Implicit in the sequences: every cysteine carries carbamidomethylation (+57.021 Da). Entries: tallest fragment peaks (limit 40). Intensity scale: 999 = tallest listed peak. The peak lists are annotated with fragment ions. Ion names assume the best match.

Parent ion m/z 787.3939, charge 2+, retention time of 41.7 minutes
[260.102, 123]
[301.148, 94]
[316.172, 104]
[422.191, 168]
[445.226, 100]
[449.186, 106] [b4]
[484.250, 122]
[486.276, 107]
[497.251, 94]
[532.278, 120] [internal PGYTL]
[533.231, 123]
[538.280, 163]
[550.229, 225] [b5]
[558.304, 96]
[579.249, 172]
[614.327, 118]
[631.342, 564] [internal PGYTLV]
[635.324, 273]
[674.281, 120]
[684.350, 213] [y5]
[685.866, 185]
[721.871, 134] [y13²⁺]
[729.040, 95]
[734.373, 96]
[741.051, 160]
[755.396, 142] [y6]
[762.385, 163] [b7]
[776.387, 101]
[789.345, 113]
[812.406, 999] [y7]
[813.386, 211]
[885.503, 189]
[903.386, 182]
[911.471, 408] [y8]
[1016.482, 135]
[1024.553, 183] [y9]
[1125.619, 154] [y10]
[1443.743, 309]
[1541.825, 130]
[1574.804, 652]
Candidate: MPGYTLVGAFAQYR 99%
Chemical formula: C73H108N18O19S
Monoisotopic mass: 1572.7759 Da
Matched intensity: 43%
Backbone bonds with an ion: 7 of 13
Species: Caulobacter vibrioides

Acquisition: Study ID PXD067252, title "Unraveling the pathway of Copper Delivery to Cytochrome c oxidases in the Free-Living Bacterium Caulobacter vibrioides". This one is from Caulobacter vibrioides NA1000. Digestion was done with trypsin. The measurements were made on timsTOF Pro.